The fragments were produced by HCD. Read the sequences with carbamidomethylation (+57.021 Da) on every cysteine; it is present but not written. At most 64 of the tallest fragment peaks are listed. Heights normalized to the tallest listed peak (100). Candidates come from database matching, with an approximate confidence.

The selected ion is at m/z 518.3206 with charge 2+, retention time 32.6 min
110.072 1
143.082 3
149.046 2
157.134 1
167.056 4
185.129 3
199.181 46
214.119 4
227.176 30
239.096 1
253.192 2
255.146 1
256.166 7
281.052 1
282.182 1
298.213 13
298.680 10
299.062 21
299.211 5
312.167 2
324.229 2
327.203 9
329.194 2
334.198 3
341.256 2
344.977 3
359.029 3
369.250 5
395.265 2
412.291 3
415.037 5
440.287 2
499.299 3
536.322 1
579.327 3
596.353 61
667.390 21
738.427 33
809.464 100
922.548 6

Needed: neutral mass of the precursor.
1034.627 Da, from (m/z − 1.00728) × 2.

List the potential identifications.
1) LLAAAPGLGPR, probability 0.99

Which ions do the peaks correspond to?
143.082 (int(AA)); 157.134 (int(LA-CO)); 185.129 (int(LA)); 199.181 (a2); 214.119 (int(AAA)); 227.176 (b2); 255.146 (y2-NH3); 256.166 (int(LAA)); 298.213 (b3); 298.680 (y6 2+); 312.167 (y3-NH3); 327.203 (int(LAAA)); 329.194 (y3); 334.198 (y7 2+); 341.256 (a4); 369.250 (b4); 412.291 (a5); 440.287 (b5); 499.299 (y5); 579.327 (y6-NH3); 596.353 (y6); 667.390 (y7); 738.427 (y8); 809.464 (y9); 922.548 (y10)

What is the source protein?
Uncharacterized protein CXorf38 (CXorf38, Q8TB03), residues 47 to 57.

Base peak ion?
m/z 809.464 represents y9, namely the last 9 residues (AAAPGLGPR), charge 1+.